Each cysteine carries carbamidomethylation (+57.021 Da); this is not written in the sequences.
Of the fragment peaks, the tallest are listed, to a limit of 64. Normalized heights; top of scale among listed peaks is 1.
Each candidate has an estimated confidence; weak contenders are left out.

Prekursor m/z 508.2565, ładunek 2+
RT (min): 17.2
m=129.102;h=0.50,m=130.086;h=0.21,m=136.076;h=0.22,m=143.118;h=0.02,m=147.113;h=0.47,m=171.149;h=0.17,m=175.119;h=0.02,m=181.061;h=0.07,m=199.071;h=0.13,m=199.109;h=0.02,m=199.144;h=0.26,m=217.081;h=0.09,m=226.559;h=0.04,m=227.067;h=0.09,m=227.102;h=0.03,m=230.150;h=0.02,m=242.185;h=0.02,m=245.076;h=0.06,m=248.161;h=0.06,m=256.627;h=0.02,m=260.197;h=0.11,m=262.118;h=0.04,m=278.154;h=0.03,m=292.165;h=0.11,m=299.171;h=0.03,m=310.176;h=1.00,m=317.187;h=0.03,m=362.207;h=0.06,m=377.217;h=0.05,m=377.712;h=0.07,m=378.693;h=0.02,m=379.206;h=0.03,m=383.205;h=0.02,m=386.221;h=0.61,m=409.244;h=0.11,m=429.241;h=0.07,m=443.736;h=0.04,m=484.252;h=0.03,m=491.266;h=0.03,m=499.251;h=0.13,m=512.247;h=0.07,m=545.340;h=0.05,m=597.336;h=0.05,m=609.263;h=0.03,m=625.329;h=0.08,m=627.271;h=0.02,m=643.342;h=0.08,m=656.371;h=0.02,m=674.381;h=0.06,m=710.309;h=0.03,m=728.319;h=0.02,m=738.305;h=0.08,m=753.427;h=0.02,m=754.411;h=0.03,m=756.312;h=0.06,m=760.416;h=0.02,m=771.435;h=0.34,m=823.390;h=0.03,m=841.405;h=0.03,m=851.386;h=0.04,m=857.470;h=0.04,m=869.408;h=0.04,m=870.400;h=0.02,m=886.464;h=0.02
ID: EDPERELK (0.99)
Precursor mass error: +0.3 ppm; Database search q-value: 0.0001; Protein match: Methenyl tetrahydrofolate cyclohydrolase (Ferpe_1443, H9UDC1); Protein positions: 98-105; Order not fixed by the main ion series: none
Interpreted peaks:
147.113 y1
260.197 y2
545.340 y4
674.381 y5
771.435 y6
386.221 y6^2
886.464 y7
443.736 y7^2
245.076 b2
627.271 b5
756.312 b6
869.408 b7
129.102 y1-18
130.086 y1-17
242.185 y2-18
656.371 y5-18
753.427 y6-18
754.411 y6-17
377.217 y6-18^2
377.712 y6-17^2
227.067 b2-18
609.263 b5-18
738.305 b6-18
851.386 b7-18
217.081 a2
728.319 a6
841.405 a7
499.251 p-18^2
199.109 internal-PE-28
227.102 internal-PE
383.205 internal-PER
512.247 internal-PERE
625.329 internal-PEREL

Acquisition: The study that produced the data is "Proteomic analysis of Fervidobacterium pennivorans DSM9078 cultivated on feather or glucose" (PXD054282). Source organism: Fervidobacterium pennivorans DSM 9078. Conditions of this sample: strain: DSM 9078; genome: CP003260. The proteins underwent trypsin digestion. Spectra were acquired on Orbitrap Exploris 480.